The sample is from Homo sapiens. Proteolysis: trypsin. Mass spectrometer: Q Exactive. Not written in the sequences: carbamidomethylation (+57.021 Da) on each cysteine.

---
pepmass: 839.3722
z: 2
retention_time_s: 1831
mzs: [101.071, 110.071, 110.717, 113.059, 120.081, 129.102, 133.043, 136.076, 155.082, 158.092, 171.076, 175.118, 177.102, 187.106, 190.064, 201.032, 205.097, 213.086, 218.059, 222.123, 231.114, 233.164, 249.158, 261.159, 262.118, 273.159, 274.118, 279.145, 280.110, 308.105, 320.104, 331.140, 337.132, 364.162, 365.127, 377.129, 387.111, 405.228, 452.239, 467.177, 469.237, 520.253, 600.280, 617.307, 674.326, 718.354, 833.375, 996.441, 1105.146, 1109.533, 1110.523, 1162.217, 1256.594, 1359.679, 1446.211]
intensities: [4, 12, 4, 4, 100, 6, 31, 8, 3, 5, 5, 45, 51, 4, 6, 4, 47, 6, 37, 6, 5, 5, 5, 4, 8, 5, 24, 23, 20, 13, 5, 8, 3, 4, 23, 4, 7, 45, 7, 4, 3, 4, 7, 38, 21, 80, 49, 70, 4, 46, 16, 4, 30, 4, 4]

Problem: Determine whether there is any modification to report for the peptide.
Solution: No.

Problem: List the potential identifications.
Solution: {"GFGCFLYDTPDMVR": "confident, 99%"}

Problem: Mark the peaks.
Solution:
120.08: immonium F
133.04: immonium C(cam)
136.08: immonium Y
158.09: y1-NH3+
175.12: y1+
177.10: a2+
190.06: GC-CO internal
205.10: b2+
213.09: PD internal
218.06: GC internal
231.11: MV internal
233.16: FL-CO internal
261.16: FL internal
262.12: b3+
280.11: CF-CO internal
308.11: CF internal
365.13: FGC internal
405.23: y3+
520.25: y4+
600.28: y5-NH3+
617.31: y5+
718.35: y6+
833.38: y7+
996.44: y8+
1109.53: y9+
1256.59: y10+

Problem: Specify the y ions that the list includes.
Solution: y1, y3, y4, y5, y6, y7, y8, y9 and y10.

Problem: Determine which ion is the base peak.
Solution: The signal at m/z 120.081 corresponds to immonium F, namely the immonium ion of phenylalanine.

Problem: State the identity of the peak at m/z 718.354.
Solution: The m/z 718.354 peak is y6+, meaning the last 6 residues (TPDMVR), charge 1+.